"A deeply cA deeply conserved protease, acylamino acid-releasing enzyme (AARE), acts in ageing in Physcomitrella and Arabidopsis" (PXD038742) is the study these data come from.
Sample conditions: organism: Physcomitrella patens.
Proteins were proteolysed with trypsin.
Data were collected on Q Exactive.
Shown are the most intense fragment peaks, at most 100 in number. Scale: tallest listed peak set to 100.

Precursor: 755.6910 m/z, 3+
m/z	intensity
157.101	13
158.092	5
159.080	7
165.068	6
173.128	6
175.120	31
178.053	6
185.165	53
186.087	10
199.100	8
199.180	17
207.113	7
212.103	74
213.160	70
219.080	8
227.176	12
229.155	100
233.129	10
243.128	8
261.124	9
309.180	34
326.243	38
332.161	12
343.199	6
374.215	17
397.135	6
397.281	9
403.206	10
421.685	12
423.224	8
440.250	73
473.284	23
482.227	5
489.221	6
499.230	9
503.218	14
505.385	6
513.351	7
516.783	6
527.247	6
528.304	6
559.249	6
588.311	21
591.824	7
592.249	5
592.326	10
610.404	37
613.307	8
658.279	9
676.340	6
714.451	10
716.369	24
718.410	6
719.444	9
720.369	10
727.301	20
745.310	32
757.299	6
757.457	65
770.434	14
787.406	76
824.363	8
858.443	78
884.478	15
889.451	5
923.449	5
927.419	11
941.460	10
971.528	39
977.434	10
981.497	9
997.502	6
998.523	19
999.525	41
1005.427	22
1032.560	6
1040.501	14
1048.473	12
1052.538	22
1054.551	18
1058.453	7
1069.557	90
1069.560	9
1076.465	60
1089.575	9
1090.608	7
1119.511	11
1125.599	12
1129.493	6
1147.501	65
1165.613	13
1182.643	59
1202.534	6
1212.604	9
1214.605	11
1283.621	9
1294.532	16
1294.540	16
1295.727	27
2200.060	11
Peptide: ADRDEASPYAAM[Oxidation]LAAQDVAQR (99%)
Elemental formula: C93H149N29O35S; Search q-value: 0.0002
Ion assignments: 175.120 y(1), 374.215 y(3), 473.284 y(4), 588.311 y(5), 716.369 y(6), 787.406 y(7), 858.443 y(8), 971.528 y(9), 658.279 b(6), 745.310 b(7), 421.685 b(8)^2, 1005.427 b(9), 503.218 b(9)^2, 1076.465 b(10), 1147.501 b(11), 1294.540 b(12), 158.092 y(1)-NH3, 1125.599 y(11)-CH4SO, 727.301 b(7)-H2O, 1058.453 b(10)-H2O, 1129.493 b(11)-H2O, 977.434 a(9), 1048.473 a(10), 1119.511 a(11), 332.161 internal-PYA
Looks chimeric with: LVIIANNC[Carbamidomethyl]PPLRK [z=2] - 213.160 b(2), 326.243 b(3), 513.351 y(4), 610.404 y(5), 770.434 y(6), 884.478 y(7), 998.523 y(8), 1069.557 y(9), 1182.643 y(10), 1295.727 y(11)